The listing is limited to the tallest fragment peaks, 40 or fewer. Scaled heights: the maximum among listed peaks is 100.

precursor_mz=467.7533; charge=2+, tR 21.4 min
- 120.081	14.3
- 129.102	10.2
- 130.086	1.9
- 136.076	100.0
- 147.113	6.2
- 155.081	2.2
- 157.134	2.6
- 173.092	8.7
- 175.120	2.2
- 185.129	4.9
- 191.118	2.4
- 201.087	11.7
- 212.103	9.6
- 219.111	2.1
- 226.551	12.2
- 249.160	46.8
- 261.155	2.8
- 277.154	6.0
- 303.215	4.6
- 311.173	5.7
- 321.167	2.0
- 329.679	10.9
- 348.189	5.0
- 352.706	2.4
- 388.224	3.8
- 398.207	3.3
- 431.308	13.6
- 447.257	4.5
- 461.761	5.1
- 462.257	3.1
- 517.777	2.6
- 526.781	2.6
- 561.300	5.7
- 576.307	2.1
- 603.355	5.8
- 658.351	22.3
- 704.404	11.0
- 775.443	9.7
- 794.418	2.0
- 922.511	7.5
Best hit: LYPNVSNK
Estimated probability: 0.99
Could also be: -
Modified residues: none
Calculated monoisotopic mass: 933.4920 Da
Bond coverage: 6 of 7
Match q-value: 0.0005
Observed mass: 933.492 Da
Order not shown by the fragments: L1-Y2
Ion assignments: 147.11 y1 +K, 261.16 y2 +N, 348.19 y3 +S, 447.26 y4 +V, 561.30 y5 +N, 658.35 y6 +P, 329.68 y6^2, 277.15 b2 +LY, 129.10 y1-18, 130.09 y1-17, 321.17 y6-17^2, 249.16 a2, 212.10 PN internal, 311.17 PNV internal, 136.08 Imm-Y
Probably co-isolated: YLAEFATGDKRK, charge 3, m/z 466.92; its peaks: 303.22 y2, 431.31 y3, 603.36 y5, 704.40 y6, 775.44 y7, 922.51 y8

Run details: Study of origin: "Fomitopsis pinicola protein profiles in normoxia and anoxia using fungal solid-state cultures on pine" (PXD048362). The sample was sourced from Fomitopsis pinicola. Proteins run briefly into SDS-PAGE, excised as a single band, trypsin digested; peptides analysed by LC-MS/MS on an Orbitrap (Q-Exactive HF / Exploris 480). Proteins were digested with trypsin. Source instrument: Orbitrap Exploris 480.